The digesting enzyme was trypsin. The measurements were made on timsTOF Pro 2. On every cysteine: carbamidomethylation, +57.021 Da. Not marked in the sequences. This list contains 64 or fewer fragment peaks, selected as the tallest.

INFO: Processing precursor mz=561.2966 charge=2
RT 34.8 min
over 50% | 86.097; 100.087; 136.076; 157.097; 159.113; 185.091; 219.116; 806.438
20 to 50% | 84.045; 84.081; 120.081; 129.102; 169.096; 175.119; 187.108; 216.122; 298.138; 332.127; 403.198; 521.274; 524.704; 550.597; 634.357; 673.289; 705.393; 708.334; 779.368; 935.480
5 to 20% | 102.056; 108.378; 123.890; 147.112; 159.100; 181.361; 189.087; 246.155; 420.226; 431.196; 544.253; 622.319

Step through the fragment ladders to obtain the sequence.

Precursor at m/z 561.2966 and 2+, hence neutral mass 1120.579 Da.

Here is the y series, read from the C-terminus and starting from water plus a proton (19.018):
y1 147.112: +128.094 = K
y3 420.226: +273.114 = a gap consistent with C(+57.02) + L/I, or S + W
y4 521.274: +101.048 = T
y5 634.357: +113.083 = L/I
y6 705.393: +71.036 = A
y7 806.438: +101.045 = T
y8 935.480: +129.042 = E
Delta (MH+ - last y): 186.11 = a gap consistent with S + V

These singly charged ions give only part of the sequence: [gap 186.11]ETALT[gap 273.114]K. I and L are not distinguished.

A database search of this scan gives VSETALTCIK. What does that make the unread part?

- VS: calculated 186.100, observed 186.11
- C(cam)I: calculated 273.115, observed 273.114
Total: 1120.580 Da calculated, 1120.579 Da from the precursor.

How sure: high
Peaks accounted for: 147.112 y1 +K, 420.226 y3 +CI, 521.274 y4 +T, 634.357 y5 +L, 705.393 y6 +A, 806.438 y7 +T, 935.480 y8 +E, 187.108 b2 +VS, 129.102 y1-H2O, 403.198 y3-NH3, 169.096 b2-H2O, 298.138 b3-H2O, 159.113 a2, 84.045 imm. E-H2O, 84.081 imm. K-NH3, 86.097 imm. L/I, 102.056 imm. E